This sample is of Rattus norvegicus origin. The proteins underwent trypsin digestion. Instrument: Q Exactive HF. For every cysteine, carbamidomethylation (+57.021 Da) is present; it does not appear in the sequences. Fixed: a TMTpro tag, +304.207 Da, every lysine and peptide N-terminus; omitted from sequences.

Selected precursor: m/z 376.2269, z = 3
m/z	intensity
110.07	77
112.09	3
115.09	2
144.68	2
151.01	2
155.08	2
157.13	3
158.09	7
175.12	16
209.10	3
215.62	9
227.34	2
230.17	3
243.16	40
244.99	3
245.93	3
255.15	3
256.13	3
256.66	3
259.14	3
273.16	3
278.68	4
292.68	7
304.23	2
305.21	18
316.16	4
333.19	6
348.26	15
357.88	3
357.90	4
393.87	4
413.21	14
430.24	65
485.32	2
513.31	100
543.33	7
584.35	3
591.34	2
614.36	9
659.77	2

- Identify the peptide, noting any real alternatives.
  AHALPGTR
Posterior probability: 0.99
Not ruled out: none found

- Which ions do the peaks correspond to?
  513.31 is b2, 110.07 is imm H, 430.24 is y4, 305.21 is cleaved tag, 175.12 is y1, 348.26 is a1, 413.21 is y4-NH3, 215.62 is y4²⁺, 614.36 is y6, 292.68 is b3²⁺, 543.33 is y5, 158.09 is y1-NH3, 333.19 is y3, 316.16 is y3-NH3, 584.35 is b3, 259.14 is y2-NH3, 112.09 is imm R-NH3, 256.13 is int. PGT, 209.10 is int. HA, 485.32 is a2, 155.08 is int. PG

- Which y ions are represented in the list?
  y1, y3, y4, y5 and y6.

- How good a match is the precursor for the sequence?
  m/z (calc) = 376.2266; error = +0.8 ppm.

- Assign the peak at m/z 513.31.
  m/z 513.31 corresponds to b2, i.e. the first 2 residues (AH), charge 1+.

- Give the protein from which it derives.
  Protein bassoon (Bsn, O88778), residues 1844 to 1851.